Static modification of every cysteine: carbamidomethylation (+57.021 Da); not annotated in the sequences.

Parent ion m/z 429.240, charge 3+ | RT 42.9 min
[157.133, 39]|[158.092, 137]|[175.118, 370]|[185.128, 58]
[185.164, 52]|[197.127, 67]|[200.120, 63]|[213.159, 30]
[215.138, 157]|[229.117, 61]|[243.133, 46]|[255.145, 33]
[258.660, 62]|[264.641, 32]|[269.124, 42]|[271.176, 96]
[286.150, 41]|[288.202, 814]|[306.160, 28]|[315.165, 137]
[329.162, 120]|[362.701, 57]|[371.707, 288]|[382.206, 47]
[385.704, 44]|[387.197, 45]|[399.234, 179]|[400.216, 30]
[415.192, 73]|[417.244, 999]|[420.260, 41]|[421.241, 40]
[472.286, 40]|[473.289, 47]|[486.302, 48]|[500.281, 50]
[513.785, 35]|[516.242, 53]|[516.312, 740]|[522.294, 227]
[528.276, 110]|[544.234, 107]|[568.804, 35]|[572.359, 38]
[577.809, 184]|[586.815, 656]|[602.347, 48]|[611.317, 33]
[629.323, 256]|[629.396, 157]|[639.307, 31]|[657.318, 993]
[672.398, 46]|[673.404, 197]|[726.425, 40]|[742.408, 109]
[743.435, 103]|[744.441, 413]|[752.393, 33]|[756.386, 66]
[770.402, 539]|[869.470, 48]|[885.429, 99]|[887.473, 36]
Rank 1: LEREELVEIR - very high
Modifications: none | Elemental formula: C55H96N16O19 | Backbone bonds with an ion: 9 of 9 | From protein: Putative Uncharacterized membrane-associated protein (NVIE_015120, A0A060HRC9) | Neutral mass: 1284.698 Da
Fragment matches: 158.092 = y1-NH3+; 175.118 = y1+; 185.164 = int. LV-CO; 200.120 = b3++; 213.159 = int. LV; 215.138 = a2+; 229.117 = int. VE; 243.133 = b2+; 258.660 = y4++; 264.641 = b4++; 271.176 = y2-NH3+; 286.150 = int. ER; 288.202 = y2+; 329.162 = b5++; 382.206 = b3-NH3+; 385.704 = b6++; 399.234 = b3+; 400.216 = y3-NH3+; 415.192 = int. ERE; 417.244 = y3+; 500.281 = a4+; 513.785 = y8-NH3++; 516.312 = y4+; 522.294 = y8++; 528.276 = b4+; 544.234 = int. EREE; 577.809 = y9-H2O++; 586.815 = y9++; 629.323 = a5+; 629.396 = y5+; 639.307 = b5-H2O+; 657.318 = b5+; 742.408 = a6+; 752.393 = b6-H2O+; 770.402 = b6+; 869.470 = b7+; 887.473 = y7+

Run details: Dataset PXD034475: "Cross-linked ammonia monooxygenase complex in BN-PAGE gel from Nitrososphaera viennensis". The analysed material came from Nitrososphaera viennensis EN76. Experimental condition: strain: EN76; material: membrane protein complex (ammonia monooxygenase band); treatment: DSSO cross-linking; medium: freshwater medium with ammonium chloride and pyruvate, continuous culture; extract: DDM membrane extract, BN-PAGE band 7. Protein cleavage by trypsin. The peptide ions were fragmented by HCD; the mass spectrometer was Q Exactive HF.